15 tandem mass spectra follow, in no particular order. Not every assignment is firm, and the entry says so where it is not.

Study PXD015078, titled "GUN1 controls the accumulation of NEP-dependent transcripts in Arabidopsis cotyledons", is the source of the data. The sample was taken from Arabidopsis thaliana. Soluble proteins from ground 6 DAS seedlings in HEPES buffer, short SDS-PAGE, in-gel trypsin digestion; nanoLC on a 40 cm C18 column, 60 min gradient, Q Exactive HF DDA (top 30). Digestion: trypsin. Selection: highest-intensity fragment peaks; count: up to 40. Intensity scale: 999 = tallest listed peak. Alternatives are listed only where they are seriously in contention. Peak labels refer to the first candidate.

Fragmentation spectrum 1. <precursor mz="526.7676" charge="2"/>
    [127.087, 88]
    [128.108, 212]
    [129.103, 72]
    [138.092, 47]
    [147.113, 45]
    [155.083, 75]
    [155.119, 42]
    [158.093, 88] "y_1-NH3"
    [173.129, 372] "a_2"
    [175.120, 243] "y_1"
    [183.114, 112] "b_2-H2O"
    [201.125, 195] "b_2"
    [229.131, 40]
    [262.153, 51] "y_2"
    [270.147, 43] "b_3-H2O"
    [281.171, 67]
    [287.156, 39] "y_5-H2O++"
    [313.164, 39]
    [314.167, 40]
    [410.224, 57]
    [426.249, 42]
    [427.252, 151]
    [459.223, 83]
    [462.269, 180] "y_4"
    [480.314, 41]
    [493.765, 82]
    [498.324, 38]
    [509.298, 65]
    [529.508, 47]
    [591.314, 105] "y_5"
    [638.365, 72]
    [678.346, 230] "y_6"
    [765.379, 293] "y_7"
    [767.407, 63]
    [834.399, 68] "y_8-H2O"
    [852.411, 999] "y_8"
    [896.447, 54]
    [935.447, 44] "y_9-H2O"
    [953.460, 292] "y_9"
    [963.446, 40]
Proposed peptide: VTSSSESLSR
Confidence: 99%
Share of listed intensity explained: 68%
Bond coverage: 8 of 9
Precursor neutral mass: 1051.521 Da

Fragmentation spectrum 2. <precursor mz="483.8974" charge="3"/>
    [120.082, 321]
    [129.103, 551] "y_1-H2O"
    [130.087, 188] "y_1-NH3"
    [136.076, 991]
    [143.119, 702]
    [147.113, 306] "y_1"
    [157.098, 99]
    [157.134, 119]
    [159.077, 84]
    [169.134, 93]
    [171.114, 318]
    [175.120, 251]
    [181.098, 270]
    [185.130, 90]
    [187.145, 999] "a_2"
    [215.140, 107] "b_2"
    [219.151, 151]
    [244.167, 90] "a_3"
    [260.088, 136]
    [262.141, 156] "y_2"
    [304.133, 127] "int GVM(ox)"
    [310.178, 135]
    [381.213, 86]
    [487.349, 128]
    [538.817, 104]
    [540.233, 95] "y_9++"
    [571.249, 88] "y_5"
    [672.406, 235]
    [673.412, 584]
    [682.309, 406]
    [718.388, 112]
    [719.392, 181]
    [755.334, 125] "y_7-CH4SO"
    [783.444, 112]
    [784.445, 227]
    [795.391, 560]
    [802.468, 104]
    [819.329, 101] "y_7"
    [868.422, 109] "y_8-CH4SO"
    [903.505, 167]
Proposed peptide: TIGVM(ox)IM(ox)THGDDK
Confidence: 99%
Share of listed intensity explained: 31%
Bond coverage: 6 of 12
Precursor neutral mass: 1448.670 Da

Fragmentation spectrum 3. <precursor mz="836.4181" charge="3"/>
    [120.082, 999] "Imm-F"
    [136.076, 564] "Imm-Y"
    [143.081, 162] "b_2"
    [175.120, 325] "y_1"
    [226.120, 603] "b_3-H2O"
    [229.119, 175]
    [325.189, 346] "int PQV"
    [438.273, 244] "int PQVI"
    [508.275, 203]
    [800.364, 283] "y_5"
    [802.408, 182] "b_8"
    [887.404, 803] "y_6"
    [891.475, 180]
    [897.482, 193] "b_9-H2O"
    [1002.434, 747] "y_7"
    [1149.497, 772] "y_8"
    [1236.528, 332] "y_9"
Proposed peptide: AATSFPQVILTAASFDSYEWFR
Confidence: 90%
Share of listed intensity explained: 92%
Bond coverage: 8 of 21
Precursor neutral mass: 2506.232 Da

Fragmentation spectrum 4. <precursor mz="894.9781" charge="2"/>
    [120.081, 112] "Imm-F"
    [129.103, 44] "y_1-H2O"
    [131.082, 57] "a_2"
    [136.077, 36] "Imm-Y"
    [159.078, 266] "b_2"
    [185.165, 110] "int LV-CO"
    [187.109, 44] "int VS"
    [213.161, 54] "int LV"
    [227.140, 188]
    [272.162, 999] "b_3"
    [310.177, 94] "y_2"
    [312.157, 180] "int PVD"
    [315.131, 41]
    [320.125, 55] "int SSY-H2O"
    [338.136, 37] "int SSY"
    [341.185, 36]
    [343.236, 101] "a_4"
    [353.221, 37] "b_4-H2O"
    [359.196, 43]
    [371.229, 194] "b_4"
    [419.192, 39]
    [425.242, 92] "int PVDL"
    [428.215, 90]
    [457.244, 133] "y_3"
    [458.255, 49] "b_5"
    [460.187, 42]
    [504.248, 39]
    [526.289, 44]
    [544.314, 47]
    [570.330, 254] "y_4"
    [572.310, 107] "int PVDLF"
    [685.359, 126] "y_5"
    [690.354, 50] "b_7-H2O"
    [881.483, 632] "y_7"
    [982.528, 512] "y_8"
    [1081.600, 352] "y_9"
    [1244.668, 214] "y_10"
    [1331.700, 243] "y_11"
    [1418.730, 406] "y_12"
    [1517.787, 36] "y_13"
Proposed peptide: SALVSSYVTPVDLFYK
Confidence: 99%
Share of listed intensity explained: 90%
Bond coverage: 12 of 15
Precursor neutral mass: 1787.942 Da

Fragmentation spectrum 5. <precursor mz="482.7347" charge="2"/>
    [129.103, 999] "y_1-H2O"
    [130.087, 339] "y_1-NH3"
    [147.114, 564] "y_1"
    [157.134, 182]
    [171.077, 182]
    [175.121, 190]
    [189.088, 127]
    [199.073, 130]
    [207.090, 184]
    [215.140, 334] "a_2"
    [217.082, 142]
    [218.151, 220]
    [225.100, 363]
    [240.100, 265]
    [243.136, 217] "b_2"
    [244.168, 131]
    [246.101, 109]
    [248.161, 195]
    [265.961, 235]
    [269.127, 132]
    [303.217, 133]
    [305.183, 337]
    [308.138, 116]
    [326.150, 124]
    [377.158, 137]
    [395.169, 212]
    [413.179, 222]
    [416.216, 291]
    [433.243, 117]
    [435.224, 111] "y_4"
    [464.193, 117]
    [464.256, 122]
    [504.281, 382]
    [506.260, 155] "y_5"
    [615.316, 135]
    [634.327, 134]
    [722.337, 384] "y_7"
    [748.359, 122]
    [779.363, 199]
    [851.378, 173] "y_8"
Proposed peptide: IESEASSNK
Confidence: 99%
Share of listed intensity explained: 37%
Bond coverage: 5 of 8
Precursor neutral mass: 963.455 Da

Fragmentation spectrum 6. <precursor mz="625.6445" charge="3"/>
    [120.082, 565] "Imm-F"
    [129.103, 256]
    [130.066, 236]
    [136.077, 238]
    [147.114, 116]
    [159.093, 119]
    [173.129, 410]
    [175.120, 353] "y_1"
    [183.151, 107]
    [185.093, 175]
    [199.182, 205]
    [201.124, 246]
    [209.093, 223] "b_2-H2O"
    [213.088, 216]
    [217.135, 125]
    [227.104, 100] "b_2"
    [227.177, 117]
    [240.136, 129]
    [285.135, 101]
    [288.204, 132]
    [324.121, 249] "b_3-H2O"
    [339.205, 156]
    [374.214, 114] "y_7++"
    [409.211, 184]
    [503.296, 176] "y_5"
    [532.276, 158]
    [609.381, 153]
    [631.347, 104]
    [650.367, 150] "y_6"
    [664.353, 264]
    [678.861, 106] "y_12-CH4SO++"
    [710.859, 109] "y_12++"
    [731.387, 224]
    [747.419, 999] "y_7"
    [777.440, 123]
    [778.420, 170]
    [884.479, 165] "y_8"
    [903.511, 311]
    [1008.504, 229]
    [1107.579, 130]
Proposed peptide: EPDLM(ox)ELFHPFGAVTR
Confidence: 90%
Share of listed intensity explained: 39%
Bond coverage: 7 of 15
Precursor neutral mass: 1873.912 Da

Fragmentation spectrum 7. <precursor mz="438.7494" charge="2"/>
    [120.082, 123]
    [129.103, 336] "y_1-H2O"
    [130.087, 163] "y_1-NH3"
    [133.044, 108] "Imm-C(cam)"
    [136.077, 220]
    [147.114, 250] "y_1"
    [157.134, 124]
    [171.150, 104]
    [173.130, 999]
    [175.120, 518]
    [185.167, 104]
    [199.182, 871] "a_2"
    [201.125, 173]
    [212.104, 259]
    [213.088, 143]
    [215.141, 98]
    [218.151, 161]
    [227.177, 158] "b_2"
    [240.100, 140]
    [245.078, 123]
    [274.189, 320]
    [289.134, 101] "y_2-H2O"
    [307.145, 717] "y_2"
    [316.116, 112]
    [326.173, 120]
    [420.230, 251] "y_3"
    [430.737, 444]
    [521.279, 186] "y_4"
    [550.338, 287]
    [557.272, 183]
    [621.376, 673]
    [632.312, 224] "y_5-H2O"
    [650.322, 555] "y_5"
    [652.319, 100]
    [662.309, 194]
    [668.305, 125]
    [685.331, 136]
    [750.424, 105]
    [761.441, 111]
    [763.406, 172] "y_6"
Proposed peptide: LIETIC(cam)K
Confidence: 99%
Share of listed intensity explained: 40%
Bond coverage: 6 of 6
Precursor neutral mass: 875.484 Da

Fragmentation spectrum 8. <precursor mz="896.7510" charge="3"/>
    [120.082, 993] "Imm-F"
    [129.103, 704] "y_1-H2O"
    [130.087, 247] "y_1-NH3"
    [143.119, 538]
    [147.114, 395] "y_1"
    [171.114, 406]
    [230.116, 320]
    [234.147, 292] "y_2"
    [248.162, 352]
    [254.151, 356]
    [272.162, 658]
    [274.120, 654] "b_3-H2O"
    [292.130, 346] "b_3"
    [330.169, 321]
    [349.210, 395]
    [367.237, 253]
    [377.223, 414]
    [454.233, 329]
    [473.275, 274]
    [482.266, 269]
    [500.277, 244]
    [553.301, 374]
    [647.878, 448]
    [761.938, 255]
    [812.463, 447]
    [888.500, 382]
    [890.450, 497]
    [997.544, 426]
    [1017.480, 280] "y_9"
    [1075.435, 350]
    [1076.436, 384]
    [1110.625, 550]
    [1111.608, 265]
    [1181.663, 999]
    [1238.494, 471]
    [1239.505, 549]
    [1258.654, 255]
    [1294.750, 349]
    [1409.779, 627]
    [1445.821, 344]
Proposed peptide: FSGIFDEGLTESQM(ox)IEHMSDLASK
Confidence: 55%
Close rivals: FSGIFDEGLTESQMIEHM(ox)SDLASK [5%]
Precursor neutral mass: 2687.231 Da

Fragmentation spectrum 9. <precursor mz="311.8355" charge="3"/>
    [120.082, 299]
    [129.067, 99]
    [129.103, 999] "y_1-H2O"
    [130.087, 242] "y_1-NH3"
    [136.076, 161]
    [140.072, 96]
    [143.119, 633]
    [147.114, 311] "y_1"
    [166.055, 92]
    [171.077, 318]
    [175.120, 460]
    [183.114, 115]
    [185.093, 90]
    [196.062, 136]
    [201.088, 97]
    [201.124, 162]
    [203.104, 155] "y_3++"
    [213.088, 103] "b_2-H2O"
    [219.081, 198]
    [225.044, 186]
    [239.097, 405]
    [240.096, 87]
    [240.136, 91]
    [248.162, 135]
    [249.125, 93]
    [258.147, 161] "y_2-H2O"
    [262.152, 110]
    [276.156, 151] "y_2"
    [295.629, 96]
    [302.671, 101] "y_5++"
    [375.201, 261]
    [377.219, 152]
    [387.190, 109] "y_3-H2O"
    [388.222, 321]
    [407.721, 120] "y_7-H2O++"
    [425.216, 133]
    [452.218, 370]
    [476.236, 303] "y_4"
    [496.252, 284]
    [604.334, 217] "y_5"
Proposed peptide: TEVKAEEK
Confidence: 99%
Share of listed intensity explained: 34%
Bond coverage: 5 of 7
Precursor neutral mass: 932.485 Da

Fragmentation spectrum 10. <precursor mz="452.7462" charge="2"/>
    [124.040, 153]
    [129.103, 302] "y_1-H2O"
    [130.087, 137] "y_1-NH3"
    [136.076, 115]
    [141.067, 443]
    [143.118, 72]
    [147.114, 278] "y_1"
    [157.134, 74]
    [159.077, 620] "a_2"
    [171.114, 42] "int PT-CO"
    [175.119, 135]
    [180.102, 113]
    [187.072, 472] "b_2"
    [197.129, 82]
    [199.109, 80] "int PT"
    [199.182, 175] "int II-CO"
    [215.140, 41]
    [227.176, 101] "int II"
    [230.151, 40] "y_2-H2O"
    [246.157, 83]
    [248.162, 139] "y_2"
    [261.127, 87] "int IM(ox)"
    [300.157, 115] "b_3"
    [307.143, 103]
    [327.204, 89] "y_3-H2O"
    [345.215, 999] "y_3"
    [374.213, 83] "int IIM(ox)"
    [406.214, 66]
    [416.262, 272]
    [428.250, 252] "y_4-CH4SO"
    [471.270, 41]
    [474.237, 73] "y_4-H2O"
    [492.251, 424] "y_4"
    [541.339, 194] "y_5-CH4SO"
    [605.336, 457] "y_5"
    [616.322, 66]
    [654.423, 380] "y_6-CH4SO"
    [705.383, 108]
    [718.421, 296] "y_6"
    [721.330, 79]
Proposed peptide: GEIIM(ox)PTK
Confidence: 99%
Share of listed intensity explained: 74%
Bond coverage: 6 of 7
Precursor neutral mass: 903.478 Da

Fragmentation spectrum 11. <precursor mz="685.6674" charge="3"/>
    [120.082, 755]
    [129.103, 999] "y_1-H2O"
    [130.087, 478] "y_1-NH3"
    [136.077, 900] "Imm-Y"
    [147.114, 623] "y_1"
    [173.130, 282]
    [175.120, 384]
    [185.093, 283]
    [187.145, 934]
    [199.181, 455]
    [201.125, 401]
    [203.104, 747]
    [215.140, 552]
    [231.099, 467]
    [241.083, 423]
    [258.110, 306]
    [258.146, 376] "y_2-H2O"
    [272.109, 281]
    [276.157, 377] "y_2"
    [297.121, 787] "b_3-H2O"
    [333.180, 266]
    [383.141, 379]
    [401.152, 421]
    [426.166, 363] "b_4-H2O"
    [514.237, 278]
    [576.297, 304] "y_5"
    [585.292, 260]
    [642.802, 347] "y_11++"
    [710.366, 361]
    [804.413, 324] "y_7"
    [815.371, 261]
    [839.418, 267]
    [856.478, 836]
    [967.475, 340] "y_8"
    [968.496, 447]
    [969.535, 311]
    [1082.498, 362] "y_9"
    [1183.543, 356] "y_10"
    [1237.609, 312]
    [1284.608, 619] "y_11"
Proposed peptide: EGQEITITTDYDIKGDEK
Confidence: 90%
Share of listed intensity explained: 41%
Bond coverage: 8 of 17
Precursor neutral mass: 2053.980 Da

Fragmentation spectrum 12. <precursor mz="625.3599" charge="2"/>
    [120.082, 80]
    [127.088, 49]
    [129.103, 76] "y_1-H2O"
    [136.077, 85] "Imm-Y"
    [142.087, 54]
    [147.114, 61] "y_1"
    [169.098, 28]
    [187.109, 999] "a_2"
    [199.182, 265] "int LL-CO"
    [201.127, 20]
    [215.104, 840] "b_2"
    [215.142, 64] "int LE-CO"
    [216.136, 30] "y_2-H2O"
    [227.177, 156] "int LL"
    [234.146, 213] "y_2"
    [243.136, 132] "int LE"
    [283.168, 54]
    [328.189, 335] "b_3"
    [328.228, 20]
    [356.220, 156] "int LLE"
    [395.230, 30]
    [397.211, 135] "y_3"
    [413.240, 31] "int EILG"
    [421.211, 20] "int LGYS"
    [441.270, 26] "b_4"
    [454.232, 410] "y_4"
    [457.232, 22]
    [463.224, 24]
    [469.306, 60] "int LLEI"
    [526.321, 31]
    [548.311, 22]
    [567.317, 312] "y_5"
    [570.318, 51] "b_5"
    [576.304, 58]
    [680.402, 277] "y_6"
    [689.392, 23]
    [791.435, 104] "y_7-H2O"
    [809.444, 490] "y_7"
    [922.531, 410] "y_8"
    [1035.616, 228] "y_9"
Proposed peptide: DVLLEILGYSK
Confidence: 99%
Share of listed intensity explained: 92%
Bond coverage: 9 of 10
Precursor neutral mass: 1248.705 Da

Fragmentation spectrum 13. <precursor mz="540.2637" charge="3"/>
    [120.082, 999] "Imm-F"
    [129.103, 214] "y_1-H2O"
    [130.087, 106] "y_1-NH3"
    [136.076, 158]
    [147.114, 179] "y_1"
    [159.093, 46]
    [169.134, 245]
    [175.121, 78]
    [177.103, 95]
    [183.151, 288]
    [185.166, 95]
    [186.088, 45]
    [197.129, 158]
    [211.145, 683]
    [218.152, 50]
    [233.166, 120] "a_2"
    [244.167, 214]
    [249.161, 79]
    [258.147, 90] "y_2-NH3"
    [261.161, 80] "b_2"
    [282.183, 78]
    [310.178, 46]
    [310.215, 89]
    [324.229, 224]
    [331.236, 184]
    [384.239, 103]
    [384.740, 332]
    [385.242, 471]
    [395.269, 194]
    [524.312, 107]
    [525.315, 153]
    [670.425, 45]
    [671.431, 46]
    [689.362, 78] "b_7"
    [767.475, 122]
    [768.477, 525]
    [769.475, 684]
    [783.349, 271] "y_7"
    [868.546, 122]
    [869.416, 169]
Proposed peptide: FLNASVGFGGSC(cam)FQK
Confidence: 90%
Share of listed intensity explained: 27%
Bond coverage: 4 of 14
Precursor neutral mass: 1617.769 Da

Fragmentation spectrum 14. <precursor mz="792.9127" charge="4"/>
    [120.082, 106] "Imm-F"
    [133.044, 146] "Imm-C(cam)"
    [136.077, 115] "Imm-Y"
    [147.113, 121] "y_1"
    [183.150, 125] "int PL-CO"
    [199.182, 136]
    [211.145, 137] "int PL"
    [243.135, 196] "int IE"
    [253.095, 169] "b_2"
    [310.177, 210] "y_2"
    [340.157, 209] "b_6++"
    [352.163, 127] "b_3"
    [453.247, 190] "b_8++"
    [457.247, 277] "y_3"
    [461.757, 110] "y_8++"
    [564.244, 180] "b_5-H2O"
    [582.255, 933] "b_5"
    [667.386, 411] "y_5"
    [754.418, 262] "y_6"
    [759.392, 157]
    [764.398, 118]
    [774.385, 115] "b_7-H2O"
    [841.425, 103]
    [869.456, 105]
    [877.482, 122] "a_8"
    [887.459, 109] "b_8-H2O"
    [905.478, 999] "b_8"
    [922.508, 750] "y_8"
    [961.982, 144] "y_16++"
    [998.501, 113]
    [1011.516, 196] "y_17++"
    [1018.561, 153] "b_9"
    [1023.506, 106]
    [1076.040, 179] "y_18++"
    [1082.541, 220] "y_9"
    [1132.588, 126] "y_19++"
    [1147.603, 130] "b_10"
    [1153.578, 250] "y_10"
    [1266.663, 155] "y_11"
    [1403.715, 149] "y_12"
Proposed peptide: HDVTEPLLIEVDQIYHLAC(cam)PASPIFYK
Confidence: 99%
Share of listed intensity explained: 90%
Bond coverage: 18 of 26
Precursor neutral mass: 3167.622 Da

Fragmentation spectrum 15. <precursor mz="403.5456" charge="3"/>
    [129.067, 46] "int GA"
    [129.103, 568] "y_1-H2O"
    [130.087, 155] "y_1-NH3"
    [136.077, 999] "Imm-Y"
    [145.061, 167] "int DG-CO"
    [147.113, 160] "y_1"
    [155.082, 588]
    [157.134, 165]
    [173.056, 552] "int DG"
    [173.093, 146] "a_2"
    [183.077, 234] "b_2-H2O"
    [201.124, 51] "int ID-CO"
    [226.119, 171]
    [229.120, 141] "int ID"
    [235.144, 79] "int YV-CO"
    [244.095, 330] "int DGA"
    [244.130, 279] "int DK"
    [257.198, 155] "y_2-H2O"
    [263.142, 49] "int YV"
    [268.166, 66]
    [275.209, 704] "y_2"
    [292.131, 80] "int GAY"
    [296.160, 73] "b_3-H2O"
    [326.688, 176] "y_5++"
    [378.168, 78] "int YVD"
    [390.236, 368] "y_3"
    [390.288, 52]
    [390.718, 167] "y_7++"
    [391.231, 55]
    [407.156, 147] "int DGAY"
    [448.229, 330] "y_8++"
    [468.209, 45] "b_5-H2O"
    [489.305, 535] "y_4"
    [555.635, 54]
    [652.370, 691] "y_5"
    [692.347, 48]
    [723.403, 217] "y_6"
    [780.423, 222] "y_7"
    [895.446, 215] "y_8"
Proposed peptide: EAIDGAYVDKK
Confidence: 99%
Share of listed intensity explained: 87%
Bond coverage: 8 of 10
Precursor neutral mass: 1207.615 Da